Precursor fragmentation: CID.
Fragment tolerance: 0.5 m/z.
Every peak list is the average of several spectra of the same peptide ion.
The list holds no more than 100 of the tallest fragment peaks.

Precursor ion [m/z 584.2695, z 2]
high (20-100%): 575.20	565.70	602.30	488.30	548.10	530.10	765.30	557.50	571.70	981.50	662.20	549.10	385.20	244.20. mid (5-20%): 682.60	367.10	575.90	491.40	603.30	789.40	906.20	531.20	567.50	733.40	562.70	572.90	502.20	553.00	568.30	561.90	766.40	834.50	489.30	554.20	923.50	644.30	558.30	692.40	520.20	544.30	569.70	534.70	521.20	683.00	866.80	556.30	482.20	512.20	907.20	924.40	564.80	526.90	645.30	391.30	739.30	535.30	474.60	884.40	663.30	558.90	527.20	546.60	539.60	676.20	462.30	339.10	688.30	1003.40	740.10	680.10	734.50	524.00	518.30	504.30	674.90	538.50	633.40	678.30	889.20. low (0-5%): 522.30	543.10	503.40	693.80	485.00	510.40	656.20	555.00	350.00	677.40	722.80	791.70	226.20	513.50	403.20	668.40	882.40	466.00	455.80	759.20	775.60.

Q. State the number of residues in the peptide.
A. Number of residues: 10.

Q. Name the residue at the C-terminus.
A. It is lysine (K).

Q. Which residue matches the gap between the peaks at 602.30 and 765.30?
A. That is a gap of 163.00, so it matches tyrosine (Y) (residue mass 163.06).

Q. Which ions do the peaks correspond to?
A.
y2-H2O	226.20
y2	244.20
b4-H2O	385.20
y3	391.30
b4	403.20
y4	488.30
y4 M+1	489.30
b5-H2O	548.10
b5-H2O M+1	549.10
p-H2O^2+	575.20
y5	602.30
y5 M+1	603.30
b6-H2O	662.20
b6	680.10
b7-H2O	759.20
y6	765.30
y6 M+1	766.40
y8	923.50
b9-H2O	1003.40

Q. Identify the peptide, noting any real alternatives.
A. EDGTYNPFPK
Match confidence: 99%

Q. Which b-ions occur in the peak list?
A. b4 and b6.

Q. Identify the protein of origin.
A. Methionine aminopeptidase 1 (fma1, O59730), residues 62 to 71.